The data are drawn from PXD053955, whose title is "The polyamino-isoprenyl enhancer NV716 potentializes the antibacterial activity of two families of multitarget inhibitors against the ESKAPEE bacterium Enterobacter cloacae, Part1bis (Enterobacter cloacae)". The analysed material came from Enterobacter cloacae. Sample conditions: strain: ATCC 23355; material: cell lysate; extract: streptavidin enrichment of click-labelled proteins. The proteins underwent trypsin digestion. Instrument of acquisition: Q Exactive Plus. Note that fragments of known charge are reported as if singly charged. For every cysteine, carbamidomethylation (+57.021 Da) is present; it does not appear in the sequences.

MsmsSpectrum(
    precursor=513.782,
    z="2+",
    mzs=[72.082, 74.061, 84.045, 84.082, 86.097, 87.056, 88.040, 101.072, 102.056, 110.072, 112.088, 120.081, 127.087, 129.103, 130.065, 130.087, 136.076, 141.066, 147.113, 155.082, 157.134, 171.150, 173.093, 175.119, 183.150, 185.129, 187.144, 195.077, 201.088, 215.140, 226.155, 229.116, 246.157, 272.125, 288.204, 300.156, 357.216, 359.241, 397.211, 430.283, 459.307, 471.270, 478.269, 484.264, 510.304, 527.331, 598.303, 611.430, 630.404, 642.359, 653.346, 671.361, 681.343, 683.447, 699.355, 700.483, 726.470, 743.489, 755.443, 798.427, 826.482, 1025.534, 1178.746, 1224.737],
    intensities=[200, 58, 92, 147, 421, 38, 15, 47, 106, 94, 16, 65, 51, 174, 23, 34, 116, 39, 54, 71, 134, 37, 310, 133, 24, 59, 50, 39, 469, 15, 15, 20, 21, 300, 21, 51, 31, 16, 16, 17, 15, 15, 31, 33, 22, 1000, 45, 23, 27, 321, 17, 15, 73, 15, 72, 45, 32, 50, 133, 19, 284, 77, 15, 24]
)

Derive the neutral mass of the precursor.
M = (m/z − 1.00728) × 2 = 1025.549 Da.

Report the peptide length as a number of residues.
Number of residues: 10.

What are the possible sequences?
AEAIDPALAR
Est. probability: 0.99

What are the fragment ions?
175.119,y1+
246.157,y2+
359.241,y3+
430.283,y4+
527.331,y5+
642.359,y6+
755.443,y7+
826.482,y8+
478.269,y9++
201.088,b2+
272.125,b3+
510.304,y5-NH3+
173.093,a2+
157.134,internal-AI-CO
185.129,internal-AI
300.156,internal-AID
397.211,internal-AIDP
84.045,immonium E-H2O
86.097,immonium L/I
88.040,immonium D
102.056,immonium E
112.088,immonium R-NH3

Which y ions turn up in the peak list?
y1, y2, y3, y4, y5, y6, y7, y8 and y9.

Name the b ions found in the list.
b2 and b3.

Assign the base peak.
m/z 527.331 corresponds to y5+, i.e. the last 5 residues (PALAR), charge 1+.

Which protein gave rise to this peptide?
Glycerol-3-phosphate dehydrogenase (DA103_17535, A0A2T4XWP0), residues 118 to 127; it is shared, with other genes numbering 3.